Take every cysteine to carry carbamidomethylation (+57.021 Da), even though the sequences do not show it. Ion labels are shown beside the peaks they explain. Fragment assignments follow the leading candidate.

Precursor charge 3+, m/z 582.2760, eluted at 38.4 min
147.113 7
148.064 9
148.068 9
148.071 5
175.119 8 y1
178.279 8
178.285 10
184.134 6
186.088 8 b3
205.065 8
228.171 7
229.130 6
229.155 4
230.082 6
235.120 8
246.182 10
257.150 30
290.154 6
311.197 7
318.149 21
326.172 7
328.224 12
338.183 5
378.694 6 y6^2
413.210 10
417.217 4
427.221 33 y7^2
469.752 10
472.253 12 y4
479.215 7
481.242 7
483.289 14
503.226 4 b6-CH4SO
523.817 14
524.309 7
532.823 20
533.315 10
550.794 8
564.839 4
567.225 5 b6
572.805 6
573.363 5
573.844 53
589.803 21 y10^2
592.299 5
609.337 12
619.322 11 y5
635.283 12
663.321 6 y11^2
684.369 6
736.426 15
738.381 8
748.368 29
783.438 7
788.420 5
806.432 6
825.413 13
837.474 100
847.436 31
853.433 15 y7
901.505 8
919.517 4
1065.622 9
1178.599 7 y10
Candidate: AGGAYM[+15.9949]PLDPHFPAER
Chance of being right: 0.99
Chemical formula: C78H113N21O23S | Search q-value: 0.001 | Order not fixed by the main ion series: A1-G3, A4-Y5, P7-D9, P13-E15

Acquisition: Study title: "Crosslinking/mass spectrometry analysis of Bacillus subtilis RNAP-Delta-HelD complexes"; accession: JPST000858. Conditions of this sample: organism: Bacillus subtilis; material: purified RNA polymerase complex; genotype: RNAP from helD and rpoE (delta) deletion strain; treatment: delta added; extract: SEC-enriched crosslinked peptides; fraction: SEC fraction 9. Digestion protease: trypsin. What were the spectra measured on? Orbitrap Fusion Lumos.